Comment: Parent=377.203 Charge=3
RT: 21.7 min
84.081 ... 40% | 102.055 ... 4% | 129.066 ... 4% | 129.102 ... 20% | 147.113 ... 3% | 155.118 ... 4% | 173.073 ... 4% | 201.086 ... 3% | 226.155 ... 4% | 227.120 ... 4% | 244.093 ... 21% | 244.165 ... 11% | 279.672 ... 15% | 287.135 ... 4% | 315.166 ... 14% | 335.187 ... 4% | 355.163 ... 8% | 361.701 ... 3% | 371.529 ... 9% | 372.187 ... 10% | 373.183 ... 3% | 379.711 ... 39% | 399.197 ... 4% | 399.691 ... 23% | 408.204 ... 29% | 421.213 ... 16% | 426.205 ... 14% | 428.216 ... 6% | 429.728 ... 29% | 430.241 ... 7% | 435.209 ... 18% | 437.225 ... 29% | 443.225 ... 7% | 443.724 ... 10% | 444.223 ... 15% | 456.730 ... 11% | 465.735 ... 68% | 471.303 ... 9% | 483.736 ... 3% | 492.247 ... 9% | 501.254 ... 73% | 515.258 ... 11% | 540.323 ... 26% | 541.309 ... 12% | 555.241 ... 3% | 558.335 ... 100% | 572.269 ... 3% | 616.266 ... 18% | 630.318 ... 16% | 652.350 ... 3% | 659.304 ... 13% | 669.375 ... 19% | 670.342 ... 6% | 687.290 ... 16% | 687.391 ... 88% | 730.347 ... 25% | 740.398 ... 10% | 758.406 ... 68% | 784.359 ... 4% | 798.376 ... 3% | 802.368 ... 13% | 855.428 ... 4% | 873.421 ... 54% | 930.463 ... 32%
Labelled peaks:
147.11,y(1) +K
244.17,y(2) +P
471.30,y(4) +RA
558.34,y(5) +S
279.67,y(5)²⁺
379.71,y(7)²⁺ +AE
437.23,y(8)²⁺ +D
930.46,y(9) +G
465.74,y(9)²⁺
501.25,y(10)²⁺ +A
372.19,b(4)
443.23,b(5) +A
572.27,b(6) +E
659.30,b(7) +S
408.20,b(8)²⁺ +R
443.72,b(9)²⁺ +A
492.25,b(10)²⁺ +P
129.10,y(1)-H2O
226.16,y(2)-H2O
540.32,y(5)-H2O
541.31,y(5)-NH3
669.38,y(6)-H2O
335.19,y(6)-H2O²⁺
740.40,y(7)-H2O
855.43,y(8)-H2O
428.22,y(8)-H2O²⁺
456.73,y(9)-H2O²⁺
355.16,b(4)-NH3
555.24,b(6)-NH3
798.38,b(8)-NH3
399.20,b(8)-H2O²⁺
399.69,b(8)-NH3²⁺
435.21,b(9)-NH3²⁺
483.74,b(10)-NH3²⁺
371.53,precursor-NH3³⁺
129.07,internal AG
201.09,internal AE
244.09,internal AGD
373.18,internal ESR
444.22,internal AESR
84.08,K-NH3 immonium
102.06,E immonium
Peptide candidates:
- KAGDAESRAPK - confident
Molecular formula: C46H80N16O17
Monoisotopic mass: 1128.5887 Da
Share of listed intensity explained: 64%
From protein: Integrin-binding sialoprotein (Ibsp, Q61711)
Position in protein: 141-151

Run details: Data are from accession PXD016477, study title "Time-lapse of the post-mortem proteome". The sample analysed here came from Mus musculus. This study follows the proteome of the mouse mandible (dentary) through post-mortem time to see which cellular pathways persist or change after death. Dentaries from adult male mice kept at 21 °C after death were collected at 1, 3, 6, 24, 96, 168 and 720 h post-mortem, with three or four dentaries per time point, and compared by label-free spectral counting. Conditions of this sample: strain: CBB6F1; material: mandible (dentary); genotype: wild type; treatment: post-mortem at 21 °C; time: 24 h post-mortem. Proteins were cut into peptides with trypsin. The mass spectrometer was Q Exactive.